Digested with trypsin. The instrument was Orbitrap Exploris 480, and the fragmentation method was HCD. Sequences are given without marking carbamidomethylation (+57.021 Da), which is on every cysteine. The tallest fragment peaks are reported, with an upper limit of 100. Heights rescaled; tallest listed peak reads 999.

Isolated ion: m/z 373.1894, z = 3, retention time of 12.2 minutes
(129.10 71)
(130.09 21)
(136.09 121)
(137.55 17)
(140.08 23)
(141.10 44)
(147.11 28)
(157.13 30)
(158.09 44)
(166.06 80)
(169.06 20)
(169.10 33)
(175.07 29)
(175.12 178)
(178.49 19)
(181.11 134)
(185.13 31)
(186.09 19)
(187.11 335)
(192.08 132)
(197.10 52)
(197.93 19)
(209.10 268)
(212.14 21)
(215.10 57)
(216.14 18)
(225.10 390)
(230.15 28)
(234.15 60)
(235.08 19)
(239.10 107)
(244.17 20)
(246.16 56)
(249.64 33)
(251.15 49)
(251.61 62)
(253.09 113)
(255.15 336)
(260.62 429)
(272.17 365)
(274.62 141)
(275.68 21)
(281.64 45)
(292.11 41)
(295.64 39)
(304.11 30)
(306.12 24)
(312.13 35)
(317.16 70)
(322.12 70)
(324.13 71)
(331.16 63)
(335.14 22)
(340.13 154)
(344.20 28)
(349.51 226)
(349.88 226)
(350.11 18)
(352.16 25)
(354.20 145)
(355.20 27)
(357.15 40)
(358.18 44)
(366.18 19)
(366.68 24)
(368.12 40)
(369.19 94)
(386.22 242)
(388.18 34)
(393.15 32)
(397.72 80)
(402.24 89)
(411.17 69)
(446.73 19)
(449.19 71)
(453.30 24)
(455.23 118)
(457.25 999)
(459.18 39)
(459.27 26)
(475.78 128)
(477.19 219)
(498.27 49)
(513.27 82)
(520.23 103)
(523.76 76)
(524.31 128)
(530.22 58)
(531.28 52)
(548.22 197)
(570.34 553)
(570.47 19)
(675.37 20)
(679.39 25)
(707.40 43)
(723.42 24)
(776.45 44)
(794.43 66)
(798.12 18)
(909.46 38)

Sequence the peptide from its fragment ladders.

The precursor at m/z 373.1894 with charge 3+ has a neutral mass of 1116.546 Da.

The y ions, taken from the C-terminus, build up from water plus a proton (19.018):
y1 175.12: +156.10 = R
y2 272.17: +97.05 = P
y3 386.22: +114.05 = N
y4 457.25: +71.03 = A
y5 570.34: +113.09 = L/I
y6 707.40: +137.06 = H
y7 794.43: +87.03 = S
y8 909.46: +115.03 = D
From the end of the y ladder to the whole peptide (MH+): 208.09 = a gap (could be A + H, in either order)

b series, N-terminal residue first, counted from a proton (1.007):
b2 209.10: +208.09 = a gap (could be A + H, in either order)
b3 324.13: +115.03 = D
b4 411.17: +87.04 = S
b5 548.22: +137.05 = H

Partial sequence: <208.09>DSHLANPR. Leu and Ile weigh the same, so both are written L.

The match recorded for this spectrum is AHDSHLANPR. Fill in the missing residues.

208.09 = AH (calculated 208.096)
The whole peptide comes to 1116.542 Da, against 1116.546 measured.

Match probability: 99%
Annotated peaks: {"175.12": "y1", "272.17": "y2", "386.22": "y3", "457.25": "y4", "570.34": "y5", "707.40": "y6", "354.20": "y6^2", "794.43": "y7", "397.72": "y7^2", "909.46": "y8", "455.23": "y8^2", "523.76": "y9^2", "349.51": "y9^3", "209.10": "b2", "324.13": "b3", "411.17": "b4", "548.22": "b5", "274.62": "b5^2", "331.16": "b6^2", "366.68": "b7^2", "158.09": "y1-NH3", "255.15": "y2-NH3", "369.19": "y3-NH3", "306.12": "b3-H2O", "393.15": "b4-H2O", "530.22": "b5-H2O", "181.11": "a2", "520.23": "a5", "157.13": "int. LA-CO", "185.13": "int. LA", "186.09": "int. AN", "197.10": "int. SH-CO", "225.10": "int. SH", "251.15": "int. HL", "253.09": "int. HD", "322.12": "int. HDS-H2O", "340.13": "int. HDS", "477.19": "int. HDSH"}